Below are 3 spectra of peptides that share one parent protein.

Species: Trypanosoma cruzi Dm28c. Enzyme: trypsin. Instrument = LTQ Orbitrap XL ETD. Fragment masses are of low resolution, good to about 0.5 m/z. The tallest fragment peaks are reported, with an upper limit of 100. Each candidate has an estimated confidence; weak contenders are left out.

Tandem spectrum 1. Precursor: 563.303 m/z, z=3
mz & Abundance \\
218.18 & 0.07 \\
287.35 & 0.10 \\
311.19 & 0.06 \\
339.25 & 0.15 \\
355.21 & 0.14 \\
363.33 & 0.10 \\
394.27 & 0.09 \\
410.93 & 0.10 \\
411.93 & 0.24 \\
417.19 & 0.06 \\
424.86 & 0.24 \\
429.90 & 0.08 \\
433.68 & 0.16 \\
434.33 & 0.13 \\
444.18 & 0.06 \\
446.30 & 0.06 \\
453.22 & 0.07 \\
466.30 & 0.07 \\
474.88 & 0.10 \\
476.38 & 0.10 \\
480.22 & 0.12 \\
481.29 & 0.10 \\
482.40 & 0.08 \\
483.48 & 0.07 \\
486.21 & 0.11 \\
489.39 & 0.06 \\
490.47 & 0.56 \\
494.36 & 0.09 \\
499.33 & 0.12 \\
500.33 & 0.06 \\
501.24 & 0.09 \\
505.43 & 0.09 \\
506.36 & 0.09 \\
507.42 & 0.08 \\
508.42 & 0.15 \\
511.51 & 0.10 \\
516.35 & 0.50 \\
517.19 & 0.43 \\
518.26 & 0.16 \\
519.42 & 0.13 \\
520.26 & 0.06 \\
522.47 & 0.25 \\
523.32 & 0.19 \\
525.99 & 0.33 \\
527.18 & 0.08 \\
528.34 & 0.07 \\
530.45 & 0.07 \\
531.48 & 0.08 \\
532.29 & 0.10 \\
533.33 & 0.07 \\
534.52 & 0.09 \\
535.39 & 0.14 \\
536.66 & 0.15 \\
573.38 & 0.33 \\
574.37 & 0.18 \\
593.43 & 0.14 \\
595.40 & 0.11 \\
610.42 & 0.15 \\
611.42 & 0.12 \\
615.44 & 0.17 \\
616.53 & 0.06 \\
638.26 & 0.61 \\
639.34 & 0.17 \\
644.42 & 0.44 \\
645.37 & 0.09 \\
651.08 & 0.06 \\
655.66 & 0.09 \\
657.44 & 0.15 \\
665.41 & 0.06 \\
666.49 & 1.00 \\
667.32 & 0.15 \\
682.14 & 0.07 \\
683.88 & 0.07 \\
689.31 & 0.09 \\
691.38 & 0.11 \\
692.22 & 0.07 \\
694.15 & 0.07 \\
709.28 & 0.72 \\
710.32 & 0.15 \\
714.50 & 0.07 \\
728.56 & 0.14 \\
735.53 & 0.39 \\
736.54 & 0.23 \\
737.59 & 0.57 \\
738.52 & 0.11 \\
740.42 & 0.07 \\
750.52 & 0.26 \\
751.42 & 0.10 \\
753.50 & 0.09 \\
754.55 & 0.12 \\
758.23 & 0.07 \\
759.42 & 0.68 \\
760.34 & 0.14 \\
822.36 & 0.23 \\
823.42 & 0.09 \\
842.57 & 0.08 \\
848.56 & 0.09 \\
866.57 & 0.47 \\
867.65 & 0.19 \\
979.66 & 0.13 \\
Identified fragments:
| m/z | ion |
|---|---|
| 394.27 | y3 |
| 638.26 | y5 |
| 709.28 | y6 |
| 822.36 | y7 |
| 595.40 | b6 |
| 753.50 | b8 |
| 866.57 | b9 |
| 433.68 | b9^2+ |
| 979.66 | b10 |
| 490.47 | b10^2+ |
| 525.99 | b11^2+ |
| 848.56 | b9-18 |
| 355.21 | a4 or y6^2+ |
| 691.38 | b14^2+ or y6-18 |
| 639.34 | y5 isotope |
| 710.32 | y6 isotope |
| 823.42 | y7 isotope |
| 867.65 | b9 isotope |
Best candidate: IPATVIGTILADESC(cam)K (0.99)

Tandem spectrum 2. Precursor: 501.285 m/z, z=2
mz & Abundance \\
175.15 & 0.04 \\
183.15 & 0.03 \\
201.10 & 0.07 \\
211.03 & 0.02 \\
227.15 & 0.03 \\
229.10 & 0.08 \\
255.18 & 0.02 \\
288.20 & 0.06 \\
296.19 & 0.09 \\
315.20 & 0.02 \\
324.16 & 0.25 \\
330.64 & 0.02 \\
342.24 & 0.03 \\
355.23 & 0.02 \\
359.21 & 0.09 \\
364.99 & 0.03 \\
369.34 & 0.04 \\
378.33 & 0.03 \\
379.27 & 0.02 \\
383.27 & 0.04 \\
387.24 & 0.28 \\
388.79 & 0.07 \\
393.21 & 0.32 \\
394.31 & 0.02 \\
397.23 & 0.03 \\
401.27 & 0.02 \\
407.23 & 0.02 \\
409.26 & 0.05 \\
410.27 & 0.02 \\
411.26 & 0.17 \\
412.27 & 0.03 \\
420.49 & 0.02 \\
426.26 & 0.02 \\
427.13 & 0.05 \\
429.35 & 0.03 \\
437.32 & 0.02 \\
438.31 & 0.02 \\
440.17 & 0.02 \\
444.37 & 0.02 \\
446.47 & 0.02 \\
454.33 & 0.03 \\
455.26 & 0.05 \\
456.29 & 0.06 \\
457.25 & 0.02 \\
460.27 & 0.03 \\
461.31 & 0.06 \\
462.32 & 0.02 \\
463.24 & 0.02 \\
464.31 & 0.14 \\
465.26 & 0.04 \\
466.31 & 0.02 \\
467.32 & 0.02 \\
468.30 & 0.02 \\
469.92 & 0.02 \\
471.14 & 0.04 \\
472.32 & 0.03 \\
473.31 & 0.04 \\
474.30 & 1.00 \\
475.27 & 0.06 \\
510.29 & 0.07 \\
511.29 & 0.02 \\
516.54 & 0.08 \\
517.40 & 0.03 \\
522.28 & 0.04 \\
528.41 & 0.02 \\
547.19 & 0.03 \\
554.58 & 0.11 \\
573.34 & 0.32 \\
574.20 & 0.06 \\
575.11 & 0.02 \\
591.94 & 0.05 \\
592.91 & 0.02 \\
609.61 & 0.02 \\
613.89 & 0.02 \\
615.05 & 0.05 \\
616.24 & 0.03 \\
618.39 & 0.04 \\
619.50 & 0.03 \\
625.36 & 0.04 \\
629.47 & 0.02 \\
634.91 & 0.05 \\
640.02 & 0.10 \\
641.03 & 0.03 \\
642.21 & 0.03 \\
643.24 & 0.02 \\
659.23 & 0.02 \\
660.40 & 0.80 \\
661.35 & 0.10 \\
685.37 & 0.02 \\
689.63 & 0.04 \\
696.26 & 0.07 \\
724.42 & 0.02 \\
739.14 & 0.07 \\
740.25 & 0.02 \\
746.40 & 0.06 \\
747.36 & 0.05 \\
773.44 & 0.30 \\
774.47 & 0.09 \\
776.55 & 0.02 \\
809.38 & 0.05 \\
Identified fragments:
| m/z | ion |
|---|---|
| 175.15 | y1 |
| 288.20 | y2 |
| 359.21 | y3 |
| 474.30 | y4 |
| 573.34 | y5 |
| 660.40 | y6 |
| 773.44 | y7 |
| 387.24 | y7^2+ |
| 229.10 | b2 |
| 456.29 | y4-18 |
| 211.03 | b2-18 |
| 324.16 | b3-18 |
| 411.26 | b4-18 |
| 510.29 | b5-18 |
| 625.36 | b6-18 |
| 201.10 | a2 |
| 412.27 | b4-18 isotope |
| 475.27 | y4 isotope |
| 511.29 | b5-18 isotope |
| 574.20 | y5 isotope |
| 661.35 | y6 isotope |
| 774.47 | y7 isotope |
Best candidate: EVISVDALR (0.99)

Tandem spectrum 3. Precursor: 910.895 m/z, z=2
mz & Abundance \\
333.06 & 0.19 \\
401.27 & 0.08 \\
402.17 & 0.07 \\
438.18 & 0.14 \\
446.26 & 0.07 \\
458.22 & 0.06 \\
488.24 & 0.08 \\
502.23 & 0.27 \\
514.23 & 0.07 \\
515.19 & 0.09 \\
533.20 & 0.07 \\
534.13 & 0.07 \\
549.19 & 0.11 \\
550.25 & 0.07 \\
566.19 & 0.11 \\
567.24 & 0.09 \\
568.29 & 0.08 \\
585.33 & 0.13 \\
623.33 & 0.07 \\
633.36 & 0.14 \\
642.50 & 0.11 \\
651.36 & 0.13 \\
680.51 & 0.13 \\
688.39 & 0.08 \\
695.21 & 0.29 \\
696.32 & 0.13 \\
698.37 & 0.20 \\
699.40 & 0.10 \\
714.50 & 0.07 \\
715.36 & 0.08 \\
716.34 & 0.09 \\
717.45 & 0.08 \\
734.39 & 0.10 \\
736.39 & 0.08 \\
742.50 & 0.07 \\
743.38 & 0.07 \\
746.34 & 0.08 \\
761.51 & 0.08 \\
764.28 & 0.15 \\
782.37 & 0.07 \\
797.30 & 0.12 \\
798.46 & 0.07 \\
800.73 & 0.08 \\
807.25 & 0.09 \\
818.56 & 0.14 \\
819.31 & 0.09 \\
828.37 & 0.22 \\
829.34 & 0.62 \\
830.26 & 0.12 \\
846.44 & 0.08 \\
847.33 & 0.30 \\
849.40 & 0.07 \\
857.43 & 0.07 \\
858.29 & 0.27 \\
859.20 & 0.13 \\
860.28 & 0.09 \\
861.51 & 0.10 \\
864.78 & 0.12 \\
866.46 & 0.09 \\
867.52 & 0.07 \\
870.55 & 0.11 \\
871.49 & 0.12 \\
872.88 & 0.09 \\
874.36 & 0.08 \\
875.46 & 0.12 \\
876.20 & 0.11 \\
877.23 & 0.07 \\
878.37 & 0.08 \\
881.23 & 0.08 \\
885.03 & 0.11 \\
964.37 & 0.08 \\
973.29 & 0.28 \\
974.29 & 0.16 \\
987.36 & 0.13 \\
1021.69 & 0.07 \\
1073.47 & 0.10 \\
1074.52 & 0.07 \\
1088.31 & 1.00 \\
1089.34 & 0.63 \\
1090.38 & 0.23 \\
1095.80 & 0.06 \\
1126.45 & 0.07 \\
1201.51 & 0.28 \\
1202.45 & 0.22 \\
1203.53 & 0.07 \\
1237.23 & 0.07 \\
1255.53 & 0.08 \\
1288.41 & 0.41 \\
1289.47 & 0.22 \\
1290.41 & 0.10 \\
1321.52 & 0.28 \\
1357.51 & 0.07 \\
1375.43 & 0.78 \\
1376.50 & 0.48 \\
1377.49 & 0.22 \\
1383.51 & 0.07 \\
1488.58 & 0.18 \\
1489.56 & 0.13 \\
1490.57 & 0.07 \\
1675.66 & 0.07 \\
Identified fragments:
| m/z | ion |
|---|---|
| 438.18 | y3 |
| 566.19 | y4 |
| 695.21 | y5 |
| 858.29 | y6 |
| 973.29 | y7 |
| 1088.31 | y8 |
| 1201.51 | y9 |
| 1288.41 | y10 |
| 1375.43 | y11 |
| 688.39 | y11^2+ |
| 1488.58 | y12 |
| 818.56 | y13^2+ |
| 875.46 | y14^2+ |
| 333.06 | b3 |
| 446.26 | b4 |
| 533.20 | b5 |
| 1126.45 | b10 |
| 1255.53 | b11 |
| 1383.51 | b12 |
| 549.19 | y4-17 |
| 1357.51 | y11-18 |
| 515.19 | b5-18 |
| 715.36 | b7-18 |
| 716.34 | b7-17 |
| 696.32 | y5 isotope |
| 859.20 | y6 isotope |
| 974.29 | y7 isotope |
| 1089.34 | y8 isotope |
| 1202.45 | y9 isotope |
| 1289.47 | y10 isotope |
| 1376.50 | y11 isotope |
| 1489.56 | y12 isotope |
Best candidate: ANFISSLDDYEQC(cam)MK (0.99)

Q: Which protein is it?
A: Aminotransferase class IV (TCDM_04704, V5B0F3).

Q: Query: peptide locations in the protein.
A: IPATVIGTILADESCK (108-123), EVISVDALR (134-142), ANFISSLDDYEQCMK (412-426).

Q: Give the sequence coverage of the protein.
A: 40 of the 469 residues, or 9%.